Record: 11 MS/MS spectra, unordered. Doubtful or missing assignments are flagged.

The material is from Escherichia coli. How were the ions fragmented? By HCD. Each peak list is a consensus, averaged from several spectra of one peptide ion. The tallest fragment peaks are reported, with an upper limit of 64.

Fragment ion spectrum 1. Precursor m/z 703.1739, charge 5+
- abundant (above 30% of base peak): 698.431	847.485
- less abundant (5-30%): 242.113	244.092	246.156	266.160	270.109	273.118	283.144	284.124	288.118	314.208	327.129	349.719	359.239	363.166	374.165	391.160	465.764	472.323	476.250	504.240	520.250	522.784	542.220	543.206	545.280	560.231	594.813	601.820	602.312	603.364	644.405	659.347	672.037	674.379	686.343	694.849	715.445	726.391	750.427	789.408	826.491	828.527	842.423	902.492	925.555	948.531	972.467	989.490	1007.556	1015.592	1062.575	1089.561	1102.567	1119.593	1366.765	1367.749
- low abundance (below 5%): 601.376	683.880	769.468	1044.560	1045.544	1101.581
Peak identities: 601.376 [y_5], 698.431 [y_6], 349.719 [y_6^2], 769.468 [y_7], 826.491 [y_8], 925.555 [y_9], 1366.765 [y_13], 683.880 [y_13^2], 1007.556 [y_19^2], 672.037 [y_19^3], 726.391 [y_20^3], 314.208 [b_3], 972.467 [b_9-H2O], 284.124 [int. PGE], 520.250 [int. PGEVH], 1367.749 [y_13 isotope]
ID: TVILN[Deamidated]EGDFVVFYPGEVHKPLC[Carbamidomethyl]AVGAPAQVRK
Confidence in the match: probable

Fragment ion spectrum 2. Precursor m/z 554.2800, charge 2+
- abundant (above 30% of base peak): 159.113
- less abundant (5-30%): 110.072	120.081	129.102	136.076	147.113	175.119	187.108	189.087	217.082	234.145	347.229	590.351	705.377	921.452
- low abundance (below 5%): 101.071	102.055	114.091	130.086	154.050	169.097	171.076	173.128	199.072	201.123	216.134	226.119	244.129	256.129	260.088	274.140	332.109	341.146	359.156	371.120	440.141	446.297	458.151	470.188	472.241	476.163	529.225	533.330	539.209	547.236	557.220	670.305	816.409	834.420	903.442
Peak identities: 147.113 [y_1], 234.145 [y_2], 347.229 [y_3], 446.297 [y_4], 533.330 [y_5], 590.351 [y_6], 705.377 [y_7], 834.420 [y_8], 921.452 [y_9], 187.108 [b_2], 274.140 [b_3], 129.102 [y_1-H2O], 130.086 [y_1-NH3], 216.134 [y_2-H2O], 816.409 [y_8-H2O], 903.442 [y_9-H2O], 169.097 [b_2-H2O], 256.129 [b_3-H2O], 557.220 [b_6-H2O], 159.113 [a_2], 173.128 [int. LS-CO], 189.087 [int. SE-CO], 199.072 [int. SE-H2O], 201.123 [int. LS], 217.082 [int. SE], 226.119 [int. GSV-H2O], 244.129 [int. GSV], 260.088 [int. DGS], 332.109 [int. SED], 359.156 [int. DGSV], 102.055 [Imm-E]
ID: SVSEDGSVLSK
Confidence in the match: secure

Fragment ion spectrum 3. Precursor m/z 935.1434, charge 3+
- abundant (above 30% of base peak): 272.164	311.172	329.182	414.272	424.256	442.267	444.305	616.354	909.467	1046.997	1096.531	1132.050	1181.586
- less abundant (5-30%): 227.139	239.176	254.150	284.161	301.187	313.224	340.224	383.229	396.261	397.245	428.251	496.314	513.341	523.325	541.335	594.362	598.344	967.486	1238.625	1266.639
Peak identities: 444.305 [y_3], 616.354 [y_5], 909.467 [y_16^2], 1046.997 [y_18^2], 1096.531 [y_19^2], 1132.050 [y_20^2], 1181.586 [y_21^2], 1266.639 [y_23^2], 272.164 [b_3], 329.182 [b_4], 442.267 [b_5], 541.335 [b_6], 598.344 [y_5-H2O], 254.150 [b_3-H2O], 311.172 [b_4-H2O], 424.256 [b_5-H2O], 523.325 [b_6-H2O], 594.362 [b_7-H2O], 301.187 [a_4], 414.272 [a_5], 513.341 [a_6]
ID: TGLGLVAVC[Carbamidomethyl]DAQQQVQGVFTDGDLRR
Confidence in the match: probable

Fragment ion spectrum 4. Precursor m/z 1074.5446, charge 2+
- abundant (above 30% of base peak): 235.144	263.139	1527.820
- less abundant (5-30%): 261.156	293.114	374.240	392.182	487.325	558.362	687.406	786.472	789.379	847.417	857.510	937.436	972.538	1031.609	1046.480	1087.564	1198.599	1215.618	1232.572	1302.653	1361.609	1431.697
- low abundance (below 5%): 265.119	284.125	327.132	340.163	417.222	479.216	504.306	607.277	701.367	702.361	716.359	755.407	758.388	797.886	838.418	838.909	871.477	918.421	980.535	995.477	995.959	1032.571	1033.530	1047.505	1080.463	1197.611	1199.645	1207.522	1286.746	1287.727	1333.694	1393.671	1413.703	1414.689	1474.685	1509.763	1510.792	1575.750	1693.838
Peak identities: 261.156 [y_3], 374.240 [y_4], 487.325 [y_5], 558.362 [y_6], 687.406 [y_7], 786.472 [y_8], 857.510 [y_9], 972.538 [y_10], 1087.564 [y_11], 1215.618 [y_12], 1302.653 [y_13], 1431.697 [y_14], 716.359 [y_14^2], 797.886 [y_15^2], 1693.838 [y_16], 847.417 [y_16^2], 1197.611 [y_12-H2O], 1198.599 [y_12-NH3], 838.418 [y_16-H2O^2], 838.909 [y_16-NH3^2], 235.144 [int. VY-CO], 263.139 [int. VY], 265.119 [int. YE-CO], 293.114 [int. YE], 392.182 [int. VYE], 479.216 [int. VYES]
ID: TGPAKVYESQDDAVEAILGGK
Confidence in the match: secure

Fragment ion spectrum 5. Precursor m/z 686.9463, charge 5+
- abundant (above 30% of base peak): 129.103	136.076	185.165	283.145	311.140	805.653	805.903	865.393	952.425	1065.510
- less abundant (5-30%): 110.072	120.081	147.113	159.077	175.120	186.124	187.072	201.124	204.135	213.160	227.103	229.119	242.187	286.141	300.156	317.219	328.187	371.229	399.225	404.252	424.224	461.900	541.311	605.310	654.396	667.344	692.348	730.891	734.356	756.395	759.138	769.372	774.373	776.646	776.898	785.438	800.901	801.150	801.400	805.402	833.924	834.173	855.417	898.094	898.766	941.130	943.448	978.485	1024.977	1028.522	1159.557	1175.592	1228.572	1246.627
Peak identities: 175.120 [y_1], 730.891 [y_14^2], 1246.627 [y_23-H2O^2], 110.072 [Imm-H], 136.076 [Imm-Y]
ID: TADGSYVNLYPELLAAYEAGQAPKPNIHGNTR
Confidence in the match: uncertain

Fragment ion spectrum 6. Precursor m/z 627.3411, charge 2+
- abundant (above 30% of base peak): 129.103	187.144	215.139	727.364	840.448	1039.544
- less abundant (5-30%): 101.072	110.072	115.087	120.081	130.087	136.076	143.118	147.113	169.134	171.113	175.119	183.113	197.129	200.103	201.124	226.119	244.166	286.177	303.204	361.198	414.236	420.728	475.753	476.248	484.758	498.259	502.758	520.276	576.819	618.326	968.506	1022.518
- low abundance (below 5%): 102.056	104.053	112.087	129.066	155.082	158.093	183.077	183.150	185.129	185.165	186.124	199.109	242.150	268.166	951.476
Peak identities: 175.119 [y_1], 361.198 [y_2], 498.259 [y_3], 727.364 [y_5], 840.448 [y_6], 420.728 [y_6^2], 968.506 [y_7], 484.758 [y_7^2], 1039.544 [y_8], 520.276 [y_8^2], 576.819 [y_9^2], 215.139 [b_2], 286.177 [b_3], 414.236 [b_4], 158.093 [y_1-NH3], 951.476 [y_7-NH3], 475.753 [y_7-H2O^2], 476.248 [y_7-NH3^2], 1022.518 [y_8-NH3], 197.129 [b_2-H2O], 268.166 [b_3-H2O], 187.144 [a_2], 185.129 [int. IA], 200.103 [int. AQ], 242.150 [int. QL], 101.072 [Imm-Q], 110.072 [Imm-H], 112.087 [Imm-R-NH3]
ID: TIAQLTQHWR
Confidence in the match: secure

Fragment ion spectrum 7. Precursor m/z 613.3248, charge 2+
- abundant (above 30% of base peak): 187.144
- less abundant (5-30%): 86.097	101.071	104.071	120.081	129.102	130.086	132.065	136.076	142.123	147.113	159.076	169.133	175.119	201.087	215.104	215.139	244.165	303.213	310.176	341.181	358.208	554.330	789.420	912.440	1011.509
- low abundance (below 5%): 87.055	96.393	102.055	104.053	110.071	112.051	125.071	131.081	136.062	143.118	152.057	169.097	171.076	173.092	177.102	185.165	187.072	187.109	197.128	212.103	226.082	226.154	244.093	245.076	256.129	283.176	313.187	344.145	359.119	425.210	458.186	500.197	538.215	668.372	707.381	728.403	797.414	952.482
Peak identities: 147.113 [y_1], 244.165 [y_2], 358.208 [y_3], 554.330 [y_5], 668.372 [y_6], 797.414 [y_7], 912.440 [y_8], 1011.509 [y_9], 215.139 [b_2], 129.102 [y_1-H2O], 130.086 [y_1-NH3], 226.154 [y_2-H2O], 341.181 [y_3-NH3], 197.128 [b_2-H2O], 187.144 [a_2], 187.109 [int. VD-CO], 212.103 [int. NP], 215.104 [int. VD], 226.082 [int. EN-H2O], 244.093 [int. EN], 245.076 [int. DE], 344.145 [int. VDE], 359.119 [int. DEN], 425.210 [int. NPVN], 458.186 [int. VDEN], 86.097 [Imm-L/I], 87.055 [Imm-N], 102.055 [Imm-E]
ID: TIVDENPVNPK
Confidence in the match: secure

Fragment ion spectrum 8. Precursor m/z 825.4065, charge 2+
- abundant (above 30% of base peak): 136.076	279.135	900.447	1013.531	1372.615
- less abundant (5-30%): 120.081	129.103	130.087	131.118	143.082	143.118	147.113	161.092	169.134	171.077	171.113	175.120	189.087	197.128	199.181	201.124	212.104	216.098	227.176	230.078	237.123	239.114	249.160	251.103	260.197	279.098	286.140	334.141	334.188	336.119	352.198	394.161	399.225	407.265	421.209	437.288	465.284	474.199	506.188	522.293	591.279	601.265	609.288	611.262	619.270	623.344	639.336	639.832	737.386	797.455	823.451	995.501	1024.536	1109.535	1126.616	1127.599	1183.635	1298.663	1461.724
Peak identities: 147.113 [y_1], 260.197 [y_2], 407.265 [y_3], 522.293 [y_4], 623.344 [y_5], 737.386 [y_6], 900.447 [y_7], 1013.531 [y_8], 1126.616 [y_9], 1183.635 [y_10], 1298.663 [y_11], 1461.724 [y_12], 189.087 [b_2], 129.103 [y_1-H2O], 130.087 [y_1-NH3], 171.077 [b_2-H2O], 334.141 [b_3-H2O], 506.188 [b_5-H2O], 619.270 [b_6-H2O], 1372.615 [b_12-H2O], 161.092 [a_2], 143.118 [int. GL-CO], 171.113 [int. GL], 199.181 [int. LL-CO], 216.098 [int. NT], 227.176 [int. LL], 251.103 [int. YD-CO], 279.098 [int. YD], 286.140 [int. DGL], 336.119 [int. YDG], 399.225 [int. DGLL], 120.081 [Imm-F], 136.076 [Imm-Y]
ID: STYDGLLYNTDFIK
Confidence in the match: secure

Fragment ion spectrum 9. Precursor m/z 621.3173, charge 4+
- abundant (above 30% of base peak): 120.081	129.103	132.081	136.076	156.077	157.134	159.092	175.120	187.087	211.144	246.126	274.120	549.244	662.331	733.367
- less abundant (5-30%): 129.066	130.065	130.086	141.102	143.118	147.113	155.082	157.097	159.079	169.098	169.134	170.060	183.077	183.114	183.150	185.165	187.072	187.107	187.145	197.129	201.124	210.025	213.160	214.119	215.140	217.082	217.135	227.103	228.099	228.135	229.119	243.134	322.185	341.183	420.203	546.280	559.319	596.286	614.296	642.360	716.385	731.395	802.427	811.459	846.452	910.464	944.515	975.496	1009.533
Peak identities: 156.077 [y_1], 546.280 [y_5], 716.385 [y_7], 910.464 [y_9], 1009.533 [y_10], 274.120 [b_2], 614.296 [b_6-H2O], 246.126 [a_2], 228.135 [int. GIG], 159.092 [Imm-W]
ID: SWLSSALAQADTLEVGHGIGPVHH
Confidence in the match: probable

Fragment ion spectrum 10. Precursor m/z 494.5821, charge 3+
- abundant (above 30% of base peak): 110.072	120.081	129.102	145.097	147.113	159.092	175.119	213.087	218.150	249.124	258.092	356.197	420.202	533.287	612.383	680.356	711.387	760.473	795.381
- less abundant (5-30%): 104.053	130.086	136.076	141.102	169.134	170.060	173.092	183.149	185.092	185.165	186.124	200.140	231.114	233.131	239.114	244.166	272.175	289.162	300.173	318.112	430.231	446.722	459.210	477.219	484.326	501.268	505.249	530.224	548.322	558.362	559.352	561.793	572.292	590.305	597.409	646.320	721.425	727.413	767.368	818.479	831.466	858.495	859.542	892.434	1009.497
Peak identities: 175.119 [y_1], 289.162 [y_2], 420.202 [y_3], 533.287 [y_4], 680.356 [y_5], 795.381 [y_6], 892.434 [y_7], 446.722 [y_7^2], 239.114 [b_2], 477.219 [b_4], 590.305 [b_5], 459.210 [b_4-H2O], 572.292 [b_5-H2O], 104.053 [Imm-M], 110.072 [Imm-H], 120.081 [Imm-F]
ID: THHTLPDFIMNR
Confidence in the match: secure

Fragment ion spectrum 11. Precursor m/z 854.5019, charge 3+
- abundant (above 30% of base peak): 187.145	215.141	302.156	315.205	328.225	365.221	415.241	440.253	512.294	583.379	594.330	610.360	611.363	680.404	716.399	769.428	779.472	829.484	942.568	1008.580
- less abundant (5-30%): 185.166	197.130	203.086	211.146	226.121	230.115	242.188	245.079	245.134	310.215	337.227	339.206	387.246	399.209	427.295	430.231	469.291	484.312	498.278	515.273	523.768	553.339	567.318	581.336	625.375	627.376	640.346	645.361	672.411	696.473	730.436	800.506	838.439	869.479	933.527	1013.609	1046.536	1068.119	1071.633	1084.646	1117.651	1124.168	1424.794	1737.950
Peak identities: 315.205 [y_3], 430.231 [y_4], 645.361 [y_6], 716.399 [y_7], 829.484 [y_8], 415.241 [y_8^2], 942.568 [y_9], 1013.609 [y_10], 1084.646 [y_11], 1737.950 [y_18], 869.479 [y_18^2], 933.527 [y_19^2], 1068.119 [y_22^2], 1117.651 [y_23^2], 215.141 [b_2], 328.225 [b_3], 427.295 [b_4], 484.312 [b_5], 696.473 [b_7], 1124.168 [b_23^2], 197.130 [b_2-H2O], 310.215 [b_3-H2O], 730.436 [b_15-H2O^2], 187.145 [a_2], 242.188 [int. IK]
ID: TLLVGVIKPESPATAAAILASKDPAK
Confidence in the match: secure